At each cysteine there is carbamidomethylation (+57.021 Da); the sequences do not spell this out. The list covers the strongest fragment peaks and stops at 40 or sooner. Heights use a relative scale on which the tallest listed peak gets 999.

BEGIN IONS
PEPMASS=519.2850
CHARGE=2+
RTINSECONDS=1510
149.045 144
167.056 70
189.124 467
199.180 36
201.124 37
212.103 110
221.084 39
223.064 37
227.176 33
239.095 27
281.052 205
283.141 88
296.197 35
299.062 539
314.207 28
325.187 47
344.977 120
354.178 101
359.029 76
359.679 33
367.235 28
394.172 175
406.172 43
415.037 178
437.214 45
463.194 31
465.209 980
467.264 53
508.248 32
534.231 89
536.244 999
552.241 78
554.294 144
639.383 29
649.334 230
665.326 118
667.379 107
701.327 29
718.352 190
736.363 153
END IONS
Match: [Gln->pyro-Glu]-QAPNAALSLLG
Estimated probability: 0.99
Modifications: cyclisation to pyroglutamate on the N-terminus
Chemical formula: C46H76N12O15
Precursor mass error: +0.1 ppm
Explained intensity: 66%
Bonds covered: 6 of 10
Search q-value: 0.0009
Species: Vibrio cholerae
Measured neutral mass: 1036.555 Da
Identified fragments: 536.244: b6, 465.209: b5, 189.124: y2, 649.334: b7, 718.352: b8-H2O, 394.172: b4, 736.363: b8, 554.294: int. PNAALS, 212.103: int. PN, 354.178: int. APNA, 283.141: int. APN, 467.264: int. PNAAL, 437.214: a5, 201.124: int. LS, 199.180: int. LL-CO, 296.197: int. LSL-H2O, 227.176: int. LL, 508.248: a6, 314.207: int. LSL

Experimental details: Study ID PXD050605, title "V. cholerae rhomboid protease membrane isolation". The sample under study is from Vibrio cholerae O1 biovar El Tor str. N16961. Recorded for this sample: strain: N16961; material: membrane fraction; fraction: gel band 10. The peptides result from digestion with trypsin. The measurements were made on Orbitrap Fusion Lumos.